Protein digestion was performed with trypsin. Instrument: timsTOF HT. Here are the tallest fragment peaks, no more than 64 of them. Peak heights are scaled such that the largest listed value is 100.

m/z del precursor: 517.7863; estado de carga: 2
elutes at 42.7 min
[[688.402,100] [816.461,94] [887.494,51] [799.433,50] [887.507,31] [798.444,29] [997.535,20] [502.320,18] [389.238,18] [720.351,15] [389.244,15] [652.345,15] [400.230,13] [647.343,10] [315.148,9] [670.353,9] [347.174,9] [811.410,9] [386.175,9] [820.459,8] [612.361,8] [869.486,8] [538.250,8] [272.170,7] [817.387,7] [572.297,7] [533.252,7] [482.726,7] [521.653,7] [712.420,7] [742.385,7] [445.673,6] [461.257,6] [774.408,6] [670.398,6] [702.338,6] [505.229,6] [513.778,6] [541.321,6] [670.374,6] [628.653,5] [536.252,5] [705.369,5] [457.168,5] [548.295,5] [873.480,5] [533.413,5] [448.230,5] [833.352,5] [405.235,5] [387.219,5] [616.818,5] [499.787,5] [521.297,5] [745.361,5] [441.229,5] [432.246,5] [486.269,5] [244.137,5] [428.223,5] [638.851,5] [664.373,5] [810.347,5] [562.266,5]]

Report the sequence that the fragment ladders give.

Precursor neutral mass is 1033.558 Da (m/z 517.7863, charge state 2+).

Reading from the C-terminal end, the y series starts at water plus a proton (19.018):
y ion 389.238: +370.220 = a gap, left open
y ion 502.320: +113.082 = L/I
y ion 688.402: +186.082 = W
y ion 816.461: +128.059 = Q
y ion 887.494: +71.033 = A
Step from the final y ion to the whole peptide (MH+): 147.07 = F

b series (read from the N-terminus; start 1.007, a proton):
b ion 347.174: +346.167 = a gap, left open
b ion 533.252: +186.078 = W

What the steps support is FAQWL<gap 370.220>; they leave the rest open. Any L could be I.

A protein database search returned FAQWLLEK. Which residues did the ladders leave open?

LEK accounts for the 370.220 gap (calc. 370.222).
Its calculated mass is 1033.560 Da, and the precursor gives 1033.558.

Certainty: near certain, 99%
Labelled peaks: 688.402: y5, 816.461: y6, 887.494: y7, 799.433: y6-NH3, 798.444: y6-H2O, 502.320: y4, 389.238: y3, 347.174: b3, 869.486: y7-H2O, 533.252: b4, 742.385: b6-NH3, 670.398: y5-H2O